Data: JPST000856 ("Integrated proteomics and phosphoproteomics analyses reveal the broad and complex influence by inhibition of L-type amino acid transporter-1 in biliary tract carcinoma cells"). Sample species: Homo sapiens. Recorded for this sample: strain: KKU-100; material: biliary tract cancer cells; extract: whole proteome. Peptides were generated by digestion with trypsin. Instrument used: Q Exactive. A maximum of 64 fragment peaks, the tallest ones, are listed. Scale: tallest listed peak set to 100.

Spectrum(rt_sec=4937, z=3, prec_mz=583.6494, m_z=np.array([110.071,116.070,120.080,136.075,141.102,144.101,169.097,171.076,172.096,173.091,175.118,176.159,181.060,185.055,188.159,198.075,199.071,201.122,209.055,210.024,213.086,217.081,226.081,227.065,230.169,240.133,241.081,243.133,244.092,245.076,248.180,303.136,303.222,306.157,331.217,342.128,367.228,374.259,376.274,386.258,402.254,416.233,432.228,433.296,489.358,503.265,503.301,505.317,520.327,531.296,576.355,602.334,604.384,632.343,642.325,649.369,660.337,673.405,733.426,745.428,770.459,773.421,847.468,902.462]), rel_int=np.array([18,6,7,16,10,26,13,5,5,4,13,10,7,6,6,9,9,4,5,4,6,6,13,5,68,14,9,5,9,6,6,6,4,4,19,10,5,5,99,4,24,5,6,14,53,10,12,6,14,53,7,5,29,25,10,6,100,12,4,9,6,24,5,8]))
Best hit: [+229.1629]-TAEELENEDLK[+229.1629]
Confidence: very strong, 99%
Modifications: a TMT 6/10/11-plex tag on the N-terminus and a TMT 6/10/11-plex tag on K11 | Elemental formula: C69[13C]8H127N15[15N]2O28 | Calculated mass: 1747.9246 Da | Bonds covered: 10 of 10 | Protein's organism: Homo sapiens | Stretches of unproven order: none
Ion assignments: int ED-28 217.081; int EN-18 226.081; int ED-18 227.065; cleaved tag 230.169; int EL 243.133; int EN 244.092; int ED 245.076; a1 303.222; b1 331.217; a2 374.259; y1 376.274; b2 402.254; y2 489.358; a3 503.301; b3 531.296; y3 604.384; a4 632.343; b4-18 642.325; b4 660.337; y4 733.426; a5 745.428; b5 773.421; y5 847.468; b6 902.462